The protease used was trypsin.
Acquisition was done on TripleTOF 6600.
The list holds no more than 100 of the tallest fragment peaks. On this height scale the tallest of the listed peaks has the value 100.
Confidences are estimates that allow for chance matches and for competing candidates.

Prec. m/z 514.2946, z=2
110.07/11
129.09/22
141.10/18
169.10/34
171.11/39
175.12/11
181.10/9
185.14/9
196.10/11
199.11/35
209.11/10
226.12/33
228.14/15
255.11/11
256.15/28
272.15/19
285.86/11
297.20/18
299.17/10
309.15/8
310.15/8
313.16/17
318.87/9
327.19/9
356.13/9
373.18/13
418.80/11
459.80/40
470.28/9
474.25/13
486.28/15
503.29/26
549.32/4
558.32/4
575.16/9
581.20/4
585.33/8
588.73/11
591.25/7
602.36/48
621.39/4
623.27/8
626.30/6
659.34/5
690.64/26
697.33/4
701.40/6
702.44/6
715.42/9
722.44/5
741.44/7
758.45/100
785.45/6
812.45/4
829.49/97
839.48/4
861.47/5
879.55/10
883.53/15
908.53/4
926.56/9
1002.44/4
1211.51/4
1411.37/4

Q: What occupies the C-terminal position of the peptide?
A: Arginine, i.e. R.

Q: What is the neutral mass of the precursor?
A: Multiplying (m/z − 1.00728) by 2 gives a neutral mass of 1026.575 Da.

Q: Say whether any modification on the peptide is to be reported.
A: None.

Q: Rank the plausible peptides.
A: TPAGVVLTNR
Confidence: fairly high, 90%
Close rivals: none

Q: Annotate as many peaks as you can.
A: int(PA-CO) 141.10; int(PA) 169.10; a2 171.11; y1 175.12; b2-H2O 181.10; b2 199.11; int(PAG) 226.12; b4-H2O 309.15; y3-NH3 373.18; y4 503.29; y5-NH3 585.33; y5 602.36; y7 758.45; y8-NH3 812.45; y8 829.49; y9-H2O 908.53; y9 926.56

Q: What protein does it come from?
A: Acyl-CoA synthetases (AMP-forming)/AMP-acid ligases II (Cgl2872, Q8NLR6), residues 191 to 200.

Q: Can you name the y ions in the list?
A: y1, y4, y5, y7, y8 and y9.

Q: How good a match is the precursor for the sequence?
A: m/z (calc) = 514.2984; error = -7.3 ppm.